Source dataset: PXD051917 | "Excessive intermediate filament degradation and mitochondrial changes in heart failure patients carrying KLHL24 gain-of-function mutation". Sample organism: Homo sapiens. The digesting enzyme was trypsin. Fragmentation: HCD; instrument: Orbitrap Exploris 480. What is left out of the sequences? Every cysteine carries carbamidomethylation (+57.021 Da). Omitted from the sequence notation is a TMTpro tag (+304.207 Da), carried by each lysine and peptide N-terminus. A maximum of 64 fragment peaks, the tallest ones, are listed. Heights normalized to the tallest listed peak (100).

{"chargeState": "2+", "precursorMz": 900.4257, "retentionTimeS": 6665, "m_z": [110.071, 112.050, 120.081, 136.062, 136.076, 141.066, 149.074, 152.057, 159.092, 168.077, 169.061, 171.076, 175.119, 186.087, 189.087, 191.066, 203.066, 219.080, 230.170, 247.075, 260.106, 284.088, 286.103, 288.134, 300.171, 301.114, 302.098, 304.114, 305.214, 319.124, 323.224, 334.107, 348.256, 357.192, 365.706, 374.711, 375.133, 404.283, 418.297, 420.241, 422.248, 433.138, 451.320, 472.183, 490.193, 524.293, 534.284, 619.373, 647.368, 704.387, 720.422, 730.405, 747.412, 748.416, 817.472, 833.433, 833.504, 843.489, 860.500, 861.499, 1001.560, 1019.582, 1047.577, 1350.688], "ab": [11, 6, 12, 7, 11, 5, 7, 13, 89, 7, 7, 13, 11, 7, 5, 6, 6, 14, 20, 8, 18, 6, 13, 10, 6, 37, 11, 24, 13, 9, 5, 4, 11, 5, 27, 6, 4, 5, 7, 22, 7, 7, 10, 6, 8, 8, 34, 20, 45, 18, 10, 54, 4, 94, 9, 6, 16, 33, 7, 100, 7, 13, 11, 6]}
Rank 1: DNLTLWTSDMQGD
How sure: high, 99%
Monoisotopic mass: 1798.8368 Da
Cleavages seen: 9 of 12
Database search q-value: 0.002
Species: Homo sapiens
Measured neutral mass: 1798.837 Da
Residues whose order the peaks leave open: T7-D9, G12-D13
Interpreted peaks: 191.066 is y2, 319.124 is y3, 420.241 is b1, 534.284 is b2, 647.368 is b3, 748.416 is b4, 861.499 is b5, 1047.577 is b6, 1350.688 is b9, 301.114 is y3-H2O, 302.098 is y3-NH3, 433.138 is y4-NH3, 730.405 is b4-H2O, 843.489 is b5-H2O, 619.373 is a3, 720.422 is a4, 833.504 is a5, 1019.582 is a6, 171.076 is internal TS-H2O, 186.087 is internal QG, 189.087 is internal TS, 203.066 is internal SD, 219.080 is internal DM-CO, 247.075 is internal DM, 260.106 is internal MQ, 286.103 is internal TSD-H2O, 288.134 is internal WT, 300.171 is internal LW, 304.114 is internal TSD, 334.107 is internal SDM, 375.133 is internal DMQ, 490.193 is internal WTSD, 159.092 is immonium W, 305.214 is tag ion